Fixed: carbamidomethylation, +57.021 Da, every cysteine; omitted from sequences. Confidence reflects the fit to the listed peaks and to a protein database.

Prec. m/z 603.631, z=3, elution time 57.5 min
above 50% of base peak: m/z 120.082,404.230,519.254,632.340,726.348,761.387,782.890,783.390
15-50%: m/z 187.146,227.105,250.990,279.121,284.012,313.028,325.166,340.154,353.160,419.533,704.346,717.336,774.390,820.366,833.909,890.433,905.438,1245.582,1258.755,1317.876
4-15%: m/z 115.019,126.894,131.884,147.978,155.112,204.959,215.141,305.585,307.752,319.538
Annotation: 519.254 = y4 | 404.230 = y3 | 783.390 = y12(2+)+i | 632.340 = y5 | 726.348 = y11(2+) | 782.890 = y12(2+) | 761.387 = y6 | 120.082 = Imm-F | 774.390 = y12-NH3(2+) | 187.146 = internal-TI-CO | 717.336 = y11-H2O(2+) | 890.433 = y7 | 227.105 = b2-H2O | 215.141 = internal-TI
Call: [+42.0106]-TTIEREFEELDTQR
Match probability: 0.99
PTMs: acetylation on the N-terminus; Elemental formula: C76H121N21O30; Intensity explained: 65%; Backbone bonds with an ion: 7 of 13; Protein's organism: Homo sapiens; Neutral mass: 1807.871 Da

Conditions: The biological source of the sample is Homo sapiens. Ions fragmented via HCD.